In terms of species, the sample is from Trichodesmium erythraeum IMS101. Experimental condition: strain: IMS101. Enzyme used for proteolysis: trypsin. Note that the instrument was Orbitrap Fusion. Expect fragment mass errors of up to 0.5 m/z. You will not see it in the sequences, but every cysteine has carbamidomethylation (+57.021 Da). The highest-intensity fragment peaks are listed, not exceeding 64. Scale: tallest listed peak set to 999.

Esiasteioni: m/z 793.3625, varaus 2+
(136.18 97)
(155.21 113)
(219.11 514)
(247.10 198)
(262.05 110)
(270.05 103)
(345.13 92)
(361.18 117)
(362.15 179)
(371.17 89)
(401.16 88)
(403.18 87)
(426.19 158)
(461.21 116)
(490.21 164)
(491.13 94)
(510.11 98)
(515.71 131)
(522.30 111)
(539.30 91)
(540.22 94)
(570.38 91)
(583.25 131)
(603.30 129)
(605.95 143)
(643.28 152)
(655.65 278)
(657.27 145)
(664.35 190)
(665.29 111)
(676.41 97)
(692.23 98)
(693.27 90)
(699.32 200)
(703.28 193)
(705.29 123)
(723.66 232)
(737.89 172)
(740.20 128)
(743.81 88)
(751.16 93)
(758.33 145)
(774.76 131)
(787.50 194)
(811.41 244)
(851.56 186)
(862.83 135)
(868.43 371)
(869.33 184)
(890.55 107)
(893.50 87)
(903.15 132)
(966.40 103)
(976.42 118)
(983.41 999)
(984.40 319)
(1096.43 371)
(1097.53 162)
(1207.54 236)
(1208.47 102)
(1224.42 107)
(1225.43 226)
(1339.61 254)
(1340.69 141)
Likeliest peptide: M(ox)VDQLN(deam)GFSSEVSR (highly likely)
Elemental formula: C65H104N18O26S; Monoisotopic mass: 1584.7090 Da; Precursor error: +0.9 ppm; Intensity explained: 48%; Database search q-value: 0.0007; From protein: Methyl-accepting chemotaxis sensory transducer (Tery_4229, Q10WZ4); Organism: Trichodesmium erythraeum; Observed mass: 1584.710 Da; Residues the ladder does not order: M1-V2, Q4-L5, S9-E11, S13-R14
Fragment matches:
(136.18 97) (unassigned)
(155.21 113) (unassigned)
(219.11 514) (a2)
(247.10 198) (b2)
(262.05 110) (y2)
(270.05 103) (unassigned)
(345.13 92) (unassigned)
(361.18 117) (y3)
(362.15 179) (b3)
(371.17 89) (unassigned)
(401.16 88) (unassigned)
(403.18 87) (unassigned)
(426.19 158) (unassigned)
(461.21 116) (unassigned)
(490.21 164) (b4 or y4)
(491.13 94) (unassigned)
(510.11 98) (unassigned)
(515.71 131) (unassigned)
(522.30 111) (unassigned)
(539.30 91) (unassigned)
(540.22 94) (unassigned)
(570.38 91) (unassigned)
(583.25 131) (unassigned)
(603.30 129) (b5)
(605.95 143) (unassigned)
(643.28 152) (unassigned)
(655.65 278) (unassigned)
(657.27 145) (unassigned)
(664.35 190) (y6)
(665.29 111) (unassigned)
(676.41 97) (unassigned)
(692.23 98) (unassigned)
(693.27 90) (unassigned)
(699.32 200) (unassigned)
(703.28 193) (unassigned)
(705.29 123) (unassigned)
(723.66 232) (unassigned)
(737.89 172) (unassigned)
(740.20 128) (unassigned)
(743.81 88) (unassigned)
(751.16 93) (unassigned)
(758.33 145) (b7-17)
(774.76 131) (unassigned)
(787.50 194) (unassigned)
(811.41 244) (y7)
(851.56 186) (unassigned)
(862.83 135) (unassigned)
(868.43 371) (y8)
(869.33 184) (y8 M+1)
(890.55 107) (unassigned)
(893.50 87) (unassigned)
(903.15 132) (unassigned)
(966.40 103) (y9-17)
(976.42 118) (unassigned)
(983.41 999) (y9)
(984.40 319) (y9 M+1)
(1096.43 371) (y10 or b10)
(1097.53 162) (unassigned)
(1207.54 236) (b11-18 or y11-17)
(1208.47 102) (unassigned)
(1224.42 107) (unassigned)
(1225.43 226) (b11)
(1339.61 254) (y12)
(1340.69 141) (y12 M+1)